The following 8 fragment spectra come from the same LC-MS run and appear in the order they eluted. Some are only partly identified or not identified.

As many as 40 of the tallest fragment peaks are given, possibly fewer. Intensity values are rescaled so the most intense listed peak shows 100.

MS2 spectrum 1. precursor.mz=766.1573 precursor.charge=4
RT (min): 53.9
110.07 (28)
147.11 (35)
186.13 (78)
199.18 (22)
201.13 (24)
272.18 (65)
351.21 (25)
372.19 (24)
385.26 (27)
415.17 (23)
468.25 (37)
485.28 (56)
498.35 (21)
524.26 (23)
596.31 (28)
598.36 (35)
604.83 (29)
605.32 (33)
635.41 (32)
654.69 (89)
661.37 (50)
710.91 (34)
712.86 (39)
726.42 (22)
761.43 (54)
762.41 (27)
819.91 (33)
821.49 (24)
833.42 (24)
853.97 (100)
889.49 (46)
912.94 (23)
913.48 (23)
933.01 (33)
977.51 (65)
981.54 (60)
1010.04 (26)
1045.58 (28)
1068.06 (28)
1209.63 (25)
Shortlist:
#1 ISGINIQSNN[+0.9840]GPSAGQTVIYSHWHLIPR via the M+1 peak | 0.65
#2 ISGINIQSN[+0.9840]NGPSAGQTVIYSHWHLIPR via the M+1 peak | 0.15
#3 ISGLNIQSNNGPSAGQTVLYSHWHLIPR via the M+2 peak | 0.05
Peak identities, taking the likeliest candidate:
110.07 (28) [imm(H)]
147.11 (35) [unknown]
186.13 (78) [unknown]
199.18 (22) [unknown]
201.13 (24) [b2]
272.18 (65) [y2]
351.21 (25) [unknown]
372.19 (24) [internal SGIN]
385.26 (27) [y3]
415.17 (23) [unknown]
468.25 (37) [b5-NH3]
485.28 (56) [b5]
498.35 (21) [y4]
524.26 (23) [unknown]
596.31 (28) [y9-NH3++]
598.36 (35) [b6]
604.83 (29) [y9++]
605.32 (33) [unknown]
635.41 (32) [y5]
654.69 (89) [y17+++]
661.37 (50) [y10++]
710.91 (34) [y11++]
712.86 (39) [unknown]
726.42 (22) [b7]
761.43 (54) [y12++]
762.41 (27) [unknown]
819.91 (33) [unknown]
821.49 (24) [y6]
833.42 (24) [unknown]
853.97 (100) [y14++]
889.49 (46) [y15++]
912.94 (23) [unknown]
913.48 (23) [unknown]
933.01 (33) [y16++]
977.51 (65) [unknown]
981.54 (60) [y17++]
1010.04 (26) [y18++]
1045.58 (28) [y8]
1068.06 (28) [unknown]
1209.63 (25) [unknown]

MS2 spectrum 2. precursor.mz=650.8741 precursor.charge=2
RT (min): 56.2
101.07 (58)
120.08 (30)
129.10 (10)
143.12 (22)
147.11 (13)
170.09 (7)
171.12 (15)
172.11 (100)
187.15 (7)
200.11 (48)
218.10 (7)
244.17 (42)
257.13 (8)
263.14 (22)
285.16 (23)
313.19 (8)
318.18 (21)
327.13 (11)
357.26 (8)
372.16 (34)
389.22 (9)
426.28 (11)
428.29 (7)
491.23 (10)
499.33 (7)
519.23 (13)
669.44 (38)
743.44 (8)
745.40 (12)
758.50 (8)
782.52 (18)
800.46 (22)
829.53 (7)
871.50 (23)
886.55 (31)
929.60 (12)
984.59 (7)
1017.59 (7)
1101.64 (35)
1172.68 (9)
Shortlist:
#1 [+57.0215]-AAGDFIGLAALPK | 0.85
Peak identities:
101.07 (58) [a1]
120.08 (30) [imm(F)]
129.10 (10) [y1-H2O]
143.12 (22) [internal IG-CO]
147.11 (13) [y1]
170.09 (7) [unknown]
171.12 (15) [internal IG]
172.11 (100) [a2]
187.15 (7) [unknown]
200.11 (48) [b2]
218.10 (7) [unknown]
244.17 (42) [y2]
257.13 (8) [b3]
263.14 (22) [unknown]
285.16 (23) [unknown]
313.19 (8) [internal GLAA]
318.18 (21) [internal FIG]
327.13 (11) [unknown]
357.26 (8) [y3]
372.16 (34) [b4]
389.22 (9) [unknown]
426.28 (11) [unknown]
428.29 (7) [y4]
491.23 (10) [a5]
499.33 (7) [y5]
519.23 (13) [b5]
669.44 (38) [y7]
743.44 (8) [unknown]
745.40 (12) [unknown]
758.50 (8) [unknown]
782.52 (18) [y8]
800.46 (22) [unknown]
829.53 (7) [unknown]
871.50 (23) [unknown]
886.55 (31) [unknown]
929.60 (12) [y9]
984.59 (7) [unknown]
1017.59 (7) [unknown]
1101.64 (35) [y11]
1172.68 (9) [y12]

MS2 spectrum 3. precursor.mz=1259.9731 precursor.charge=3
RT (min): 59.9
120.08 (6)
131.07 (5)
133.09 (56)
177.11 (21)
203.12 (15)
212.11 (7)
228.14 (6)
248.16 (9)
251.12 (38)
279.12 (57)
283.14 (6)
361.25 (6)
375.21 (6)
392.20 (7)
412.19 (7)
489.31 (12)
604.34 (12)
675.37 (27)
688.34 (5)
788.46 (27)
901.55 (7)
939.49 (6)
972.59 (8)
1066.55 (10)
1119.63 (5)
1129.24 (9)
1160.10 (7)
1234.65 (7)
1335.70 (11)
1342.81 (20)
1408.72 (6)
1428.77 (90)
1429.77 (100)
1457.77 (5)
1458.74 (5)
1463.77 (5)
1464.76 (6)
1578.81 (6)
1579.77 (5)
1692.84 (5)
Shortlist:
#1 FMLPNAEYLIHQPMGGAVGGTQQTDM[+15.9949]AIIADQLTK via the M+2 peak | 0.70
#2 FMLPN[+0.9840]AEYLIHQPMGGAVGGTQQTDM[+15.9949]AIIADQLTK via the M+1 peak | 0.15
Peak identities, taking the likeliest candidate:
120.08 (6) [imm(F)]
131.07 (5) [unknown]
133.09 (56) [unknown]
177.11 (21) [unknown]
203.12 (15) [unknown]
212.11 (7) [unknown]
228.14 (6) [internal GAV]
248.16 (9) [y2]
251.12 (38) [a2]
279.12 (57) [b2]
283.14 (6) [internal PNA]
361.25 (6) [y3]
375.21 (6) [unknown]
392.20 (7) [b3]
412.19 (7) [internal PNAE]
489.31 (12) [y4]
604.34 (12) [y5]
675.37 (27) [y6]
688.34 (5) [internal PNAEYL]
788.46 (27) [y7]
901.55 (7) [y8]
939.49 (6) [unknown]
972.59 (8) [y9]
1066.55 (10) [unknown]
1119.63 (5) [y10]
1129.24 (9) [unknown]
1160.10 (7) [y23++]
1234.65 (7) [y11]
1335.70 (11) [y12]
1342.81 (20) [unknown]
1408.72 (6) [unknown]
1428.77 (90) [unknown]
1429.77 (100) [unknown]
1457.77 (5) [unknown]
1458.74 (5) [unknown]
1463.77 (5) [y13]
1464.76 (6) [y13 iso1]
1578.81 (6) [unknown]
1579.77 (5) [unknown]
1692.84 (5) [unknown]

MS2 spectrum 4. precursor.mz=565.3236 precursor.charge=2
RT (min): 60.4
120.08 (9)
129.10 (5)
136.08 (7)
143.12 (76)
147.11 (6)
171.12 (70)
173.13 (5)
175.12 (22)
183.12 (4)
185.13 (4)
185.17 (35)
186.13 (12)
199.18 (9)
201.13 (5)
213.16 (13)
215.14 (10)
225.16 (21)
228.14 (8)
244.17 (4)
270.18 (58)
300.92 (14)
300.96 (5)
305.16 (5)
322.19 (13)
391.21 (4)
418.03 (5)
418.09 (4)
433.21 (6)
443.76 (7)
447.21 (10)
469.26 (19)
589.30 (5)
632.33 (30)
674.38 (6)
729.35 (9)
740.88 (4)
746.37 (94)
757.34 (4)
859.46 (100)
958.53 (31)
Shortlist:
#1 GLVINYFFR via the M+1 peak | 0.99
Peak identities:
120.08 (9) [imm(F)]
129.10 (5) [unknown]
136.08 (7) [imm(Y)]
143.12 (76) [a2]
147.11 (6) [unknown]
171.12 (70) [b2]
173.13 (5) [unknown]
175.12 (22) [y1]
183.12 (4) [unknown]
185.13 (4) [unknown]
185.17 (35) [internal LV-CO]
186.13 (12) [unknown]
199.18 (9) [unknown]
201.13 (5) [unknown]
213.16 (13) [internal LV]
215.14 (10) [unknown]
225.16 (21) [unknown]
228.14 (8) [internal IN]
244.17 (4) [unknown]
270.18 (58) [b3]
300.92 (14) [unknown]
300.96 (5) [unknown]
305.16 (5) [y2-NH3]
322.19 (13) [y2]
391.21 (4) [unknown]
418.03 (5) [unknown]
418.09 (4) [unknown]
433.21 (6) [unknown]
443.76 (7) [unknown]
447.21 (10) [unknown]
469.26 (19) [y3]
589.30 (5) [unknown]
632.33 (30) [y4]
674.38 (6) [unknown]
729.35 (9) [y5-NH3]
740.88 (4) [unknown]
746.37 (94) [y5]
757.34 (4) [unknown]
859.46 (100) [y6]
958.53 (31) [y7]

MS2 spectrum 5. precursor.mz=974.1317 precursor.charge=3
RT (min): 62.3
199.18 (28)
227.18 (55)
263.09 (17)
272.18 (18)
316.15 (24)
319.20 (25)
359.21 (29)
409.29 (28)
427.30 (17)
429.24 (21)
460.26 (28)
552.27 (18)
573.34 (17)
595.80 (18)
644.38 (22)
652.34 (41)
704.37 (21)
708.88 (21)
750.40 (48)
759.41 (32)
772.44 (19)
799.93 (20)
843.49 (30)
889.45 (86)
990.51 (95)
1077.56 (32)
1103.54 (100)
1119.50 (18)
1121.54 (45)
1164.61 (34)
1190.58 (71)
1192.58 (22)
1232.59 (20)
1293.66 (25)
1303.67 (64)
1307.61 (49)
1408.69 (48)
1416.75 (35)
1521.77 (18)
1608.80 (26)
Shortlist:
#1 ADPNHPNEMLIGDGQNIPFETFMGFK via the M+1 peak | 0.25
Peak identities:
199.18 (28) [unknown]
227.18 (55) [unknown]
263.09 (17) [unknown]
272.18 (18) [unknown]
316.15 (24) [unknown]
319.20 (25) [unknown]
359.21 (29) [unknown]
409.29 (28) [unknown]
427.30 (17) [unknown]
429.24 (21) [unknown]
460.26 (28) [unknown]
552.27 (18) [y9++]
573.34 (17) [unknown]
595.80 (18) [unknown]
644.38 (22) [unknown]
652.34 (41) [unknown]
704.37 (21) [unknown]
708.88 (21) [unknown]
750.40 (48) [unknown]
759.41 (32) [unknown]
772.44 (19) [unknown]
799.93 (20) [unknown]
843.49 (30) [unknown]
889.45 (86) [unknown]
990.51 (95) [unknown]
1077.56 (32) [unknown]
1103.54 (100) [y9]
1119.50 (18) [b10]
1121.54 (45) [unknown]
1164.61 (34) [unknown]
1190.58 (71) [unknown]
1192.58 (22) [unknown]
1232.59 (20) [b11]
1293.66 (25) [unknown]
1303.67 (64) [unknown]
1307.61 (49) [unknown]
1408.69 (48) [unknown]
1416.75 (35) [unknown]
1521.77 (18) [unknown]
1608.80 (26) [unknown]

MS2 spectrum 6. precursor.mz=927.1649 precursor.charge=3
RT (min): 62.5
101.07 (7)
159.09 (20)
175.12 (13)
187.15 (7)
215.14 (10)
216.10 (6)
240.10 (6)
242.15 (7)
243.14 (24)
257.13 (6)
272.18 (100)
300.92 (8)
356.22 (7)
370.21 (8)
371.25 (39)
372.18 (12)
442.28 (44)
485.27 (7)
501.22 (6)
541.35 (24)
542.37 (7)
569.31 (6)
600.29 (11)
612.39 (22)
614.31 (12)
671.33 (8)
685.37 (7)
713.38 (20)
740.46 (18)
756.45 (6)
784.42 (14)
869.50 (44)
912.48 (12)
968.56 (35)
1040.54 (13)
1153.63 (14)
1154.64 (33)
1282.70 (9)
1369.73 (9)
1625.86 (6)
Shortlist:
#1 IELEEVAQQLQQSQWVEQAVAVPR via the M+1 peak | 0.99
Peak identities:
101.07 (7) [imm(Q)]
159.09 (20) [imm(W)]
175.12 (13) [y1]
187.15 (7) [unknown]
215.14 (10) [a2]
216.10 (6) [internal QS]
240.10 (6) [unknown]
242.15 (7) [internal QL]
243.14 (24) [b2]
257.13 (6) [internal QQ]
272.18 (100) [y2]
300.92 (8) [unknown]
356.22 (7) [b3]
370.21 (8) [internal QQL]
371.25 (39) [y3]
372.18 (12) [internal ELE]
442.28 (44) [y4]
485.27 (7) [b4]
501.22 (6) [internal ELEE]
541.35 (24) [y5]
542.37 (7) [unknown]
569.31 (6) [unknown]
600.29 (11) [unknown]
612.39 (22) [y6]
614.31 (12) [b5]
671.33 (8) [unknown]
685.37 (7) [y12++]
713.38 (20) [b6]
740.46 (18) [y7]
756.45 (6) [unknown]
784.42 (14) [b7]
869.50 (44) [y8]
912.48 (12) [b8]
968.56 (35) [y9]
1040.54 (13) [b9]
1153.63 (14) [b10]
1154.64 (33) [y10]
1282.70 (9) [y11]
1369.73 (9) [y12]
1625.86 (6) [y14]

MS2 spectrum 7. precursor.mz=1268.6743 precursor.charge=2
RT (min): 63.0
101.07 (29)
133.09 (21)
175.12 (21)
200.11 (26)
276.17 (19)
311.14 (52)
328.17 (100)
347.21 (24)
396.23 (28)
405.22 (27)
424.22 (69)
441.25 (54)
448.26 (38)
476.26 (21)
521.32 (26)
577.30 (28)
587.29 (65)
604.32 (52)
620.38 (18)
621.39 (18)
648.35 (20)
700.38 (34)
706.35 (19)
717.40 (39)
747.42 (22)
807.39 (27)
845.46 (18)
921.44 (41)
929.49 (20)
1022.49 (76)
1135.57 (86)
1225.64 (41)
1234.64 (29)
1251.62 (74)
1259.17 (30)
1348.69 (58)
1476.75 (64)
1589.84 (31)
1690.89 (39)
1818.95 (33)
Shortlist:
#1 QAQIYIQTLQNVLTNTEETATR via the M+1 peak | 0.99
Peak identities:
101.07 (29) [a1]
133.09 (21) [unknown]
175.12 (21) [y1]
200.11 (26) [b2]
276.17 (19) [y2]
311.14 (52) [b3-NH3]
328.17 (100) [b3]
347.21 (24) [y3]
396.23 (28) [unknown]
405.22 (27) [internal QIY]
424.22 (69) [b4-NH3]
441.25 (54) [b4]
448.26 (38) [y4]
476.26 (21) [internal AQIY]
521.32 (26) [unknown]
577.30 (28) [y5]
587.29 (65) [b5-NH3]
604.32 (52) [b5]
620.38 (18) [unknown]
621.39 (18) [unknown]
648.35 (20) [unknown]
700.38 (34) [b6-NH3]
706.35 (19) [y6]
717.40 (39) [b6]
747.42 (22) [unknown]
807.39 (27) [y7]
845.46 (18) [b7]
921.44 (41) [y8]
929.49 (20) [b8-NH3]
1022.49 (76) [y9]
1135.57 (86) [y10]
1225.64 (41) [unknown]
1234.64 (29) [y11]
1251.62 (74) [unknown]
1259.17 (30) [precursor-H2O++]
1348.69 (58) [y12]
1476.75 (64) [y13]
1589.84 (31) [y14]
1690.89 (39) [y15]
1818.95 (33) [y16]

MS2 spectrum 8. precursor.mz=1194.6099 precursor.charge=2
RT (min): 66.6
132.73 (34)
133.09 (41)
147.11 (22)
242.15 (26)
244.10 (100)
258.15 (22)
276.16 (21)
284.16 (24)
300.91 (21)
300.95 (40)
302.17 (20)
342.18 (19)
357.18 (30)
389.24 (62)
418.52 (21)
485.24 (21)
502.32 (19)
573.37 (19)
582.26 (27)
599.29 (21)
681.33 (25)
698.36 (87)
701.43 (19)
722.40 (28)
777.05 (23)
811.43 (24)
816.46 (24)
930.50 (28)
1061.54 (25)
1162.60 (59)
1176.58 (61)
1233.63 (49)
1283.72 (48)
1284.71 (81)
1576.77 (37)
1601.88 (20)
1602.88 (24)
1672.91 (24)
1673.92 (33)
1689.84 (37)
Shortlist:
#1 DQLQNVIDDLATMNDQAIIEK via the M+1 peak | 0.99
Peak identities:
132.73 (34) [unknown]
133.09 (41) [unknown]
147.11 (22) [y1]
242.15 (26) [internal QL]
244.10 (100) [b2]
258.15 (22) [y2-H2O]
276.16 (21) [y2]
284.16 (24) [unknown]
300.91 (21) [unknown]
300.95 (40) [unknown]
302.17 (20) [unknown]
342.18 (19) [internal QNV]
357.18 (30) [b3]
389.24 (62) [y3]
418.52 (21) [unknown]
485.24 (21) [b4]
502.32 (19) [y4]
573.37 (19) [y5]
582.26 (27) [b5-NH3]
599.29 (21) [b5]
681.33 (25) [b6-NH3]
698.36 (87) [b6]
701.43 (19) [y6]
722.40 (28) [unknown]
777.05 (23) [unknown]
811.43 (24) [b7]
816.46 (24) [y7]
930.50 (28) [y8]
1061.54 (25) [y9]
1162.60 (59) [y10]
1176.58 (61) [unknown]
1233.63 (49) [y11]
1283.72 (48) [unknown]
1284.71 (81) [unknown]
1576.77 (37) [y14]
1601.88 (20) [unknown]
1602.88 (24) [unknown]
1672.91 (24) [unknown]
1673.92 (33) [unknown]
1689.84 (37) [y15]

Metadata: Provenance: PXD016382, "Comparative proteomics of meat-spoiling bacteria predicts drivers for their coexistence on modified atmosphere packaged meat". Sample details: material: bacterial cells; medium: meat simulation medium; time: exponential growth phase. Protease used: trypsin. Data were collected with HCD fragmentation on Q Exactive HF-X.